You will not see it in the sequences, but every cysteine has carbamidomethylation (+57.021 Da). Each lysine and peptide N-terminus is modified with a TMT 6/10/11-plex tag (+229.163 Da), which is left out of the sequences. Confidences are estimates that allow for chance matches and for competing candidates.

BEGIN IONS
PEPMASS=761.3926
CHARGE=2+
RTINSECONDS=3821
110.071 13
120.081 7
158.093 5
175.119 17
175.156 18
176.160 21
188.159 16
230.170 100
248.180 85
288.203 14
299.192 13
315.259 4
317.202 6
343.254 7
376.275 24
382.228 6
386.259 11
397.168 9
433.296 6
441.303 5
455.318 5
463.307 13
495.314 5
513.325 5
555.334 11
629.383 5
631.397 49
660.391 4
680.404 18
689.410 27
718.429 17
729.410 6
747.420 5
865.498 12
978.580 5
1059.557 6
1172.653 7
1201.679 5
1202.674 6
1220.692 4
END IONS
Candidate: S(ph)M(ox)IFSPASK
Posterior probability: 0.99
Chemical formula: C59[13C]8H111N12[15N]2O21PS
Calculated monoisotopic mass: 1520.7716 Da
Matched intensity: 39%
Protein match: Stromal interaction molecule 2 (STIM2, Q9P246)
Residues: 661-669
Organism: Homo sapiens
Neutral mass: 1520.771 Da
Matched peaks: 120.081 imm(F) | 230.170 tag ion | 376.275 y1 | 397.168 b1 | 463.307 y2 | 631.397 y4 | 718.429 y5 | 865.498 y6 | 978.580 y7

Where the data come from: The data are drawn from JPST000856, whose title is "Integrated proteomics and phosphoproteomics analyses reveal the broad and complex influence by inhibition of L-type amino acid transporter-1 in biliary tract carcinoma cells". The biological source of the sample is Homo sapiens. Sample details: strain: KKU-213; material: biliary tract cancer cells; extract: IMAC phosphopeptide enrichment. Digested with trypsin. Instrument of acquisition: Q Exactive.